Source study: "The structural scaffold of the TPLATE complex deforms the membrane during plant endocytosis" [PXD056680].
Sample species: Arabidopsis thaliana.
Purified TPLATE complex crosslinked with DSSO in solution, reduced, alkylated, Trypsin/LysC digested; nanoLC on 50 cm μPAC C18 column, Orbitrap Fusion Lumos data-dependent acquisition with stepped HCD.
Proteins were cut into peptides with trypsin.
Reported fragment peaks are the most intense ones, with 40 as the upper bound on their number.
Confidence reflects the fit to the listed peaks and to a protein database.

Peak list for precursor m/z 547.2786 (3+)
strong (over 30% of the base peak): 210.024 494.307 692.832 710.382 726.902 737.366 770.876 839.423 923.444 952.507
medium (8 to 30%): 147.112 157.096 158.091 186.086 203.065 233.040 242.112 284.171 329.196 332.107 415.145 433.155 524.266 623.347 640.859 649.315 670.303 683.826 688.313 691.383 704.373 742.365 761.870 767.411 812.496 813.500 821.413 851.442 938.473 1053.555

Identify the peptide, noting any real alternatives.
VGVSDETLESEPLHK
ID confidence: 99%

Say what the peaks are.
{"147.112": "y1", "157.096": "b2", "203.065": "int SD", "284.171": "y2", "332.107": "int SDE", "433.155": "int SDET", "494.307": "y4", "623.347": "y5", "649.315": "y11(2+)", "670.303": "b7-H2O", "683.826": "y12-H2O(2+)", "688.313": "b7", "692.832": "y12(2+)", "710.382": "y6", "742.365": "y13(2+)", "761.870": "y14-H2O(2+)", "770.876": "y14(2+)", "821.413": "y7-H2O", "839.423": "y7", "952.507": "y8", "1053.555": "y9"}